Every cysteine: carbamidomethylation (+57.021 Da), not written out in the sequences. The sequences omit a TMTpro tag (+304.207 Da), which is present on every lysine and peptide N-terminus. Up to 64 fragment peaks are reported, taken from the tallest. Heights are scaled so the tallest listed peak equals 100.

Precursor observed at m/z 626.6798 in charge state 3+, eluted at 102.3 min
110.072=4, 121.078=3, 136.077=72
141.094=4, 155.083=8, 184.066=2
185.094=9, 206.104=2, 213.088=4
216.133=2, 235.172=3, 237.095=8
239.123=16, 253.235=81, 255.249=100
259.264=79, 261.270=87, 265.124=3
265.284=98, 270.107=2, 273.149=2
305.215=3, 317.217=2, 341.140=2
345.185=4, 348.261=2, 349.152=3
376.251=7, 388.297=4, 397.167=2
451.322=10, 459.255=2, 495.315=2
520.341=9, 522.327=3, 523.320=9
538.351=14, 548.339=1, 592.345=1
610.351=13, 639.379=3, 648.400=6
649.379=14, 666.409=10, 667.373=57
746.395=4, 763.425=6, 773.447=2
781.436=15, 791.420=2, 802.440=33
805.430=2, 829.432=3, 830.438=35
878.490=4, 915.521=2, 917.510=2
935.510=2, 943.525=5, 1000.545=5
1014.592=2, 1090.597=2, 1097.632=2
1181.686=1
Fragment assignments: immonium Y at 136.077, b4 at 667.373, b5 at 830.438, a5 at 802.440, y4 at 781.436, y2 at 538.351, y3-NH3 at 649.379, b3 at 610.351, y1 at 451.322, y3 at 666.409, y2-H2O at 520.341, b2 at 523.320, b1 at 376.251, y4-H2O at 763.425, y3-H2O at 648.400, b7 at 1000.545, b6 at 943.525, y5 at 878.490, tag ion at 305.215, a4 at 639.379, y6-H2O²⁺ at 459.255, y6 at 935.510, GPD internal at 270.107, a6 at 915.521, b3-H2O at 592.345
Potential peptides:
  AFSGYLGPDQSK (0.99)
Mods: only the fixed ones
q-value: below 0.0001

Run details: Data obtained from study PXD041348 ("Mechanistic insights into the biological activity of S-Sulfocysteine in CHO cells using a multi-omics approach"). Organism of origin: Cricetulus griseus. Sample conditions: run type: fraction series; strain: CHO-K1 GS; material: cells; extract: tryptic peptides, high pH reversed-phase fraction; fraction: fraction 3. Protein digestion was performed with trypsin. Acquisition instrument: timsTOF Pro.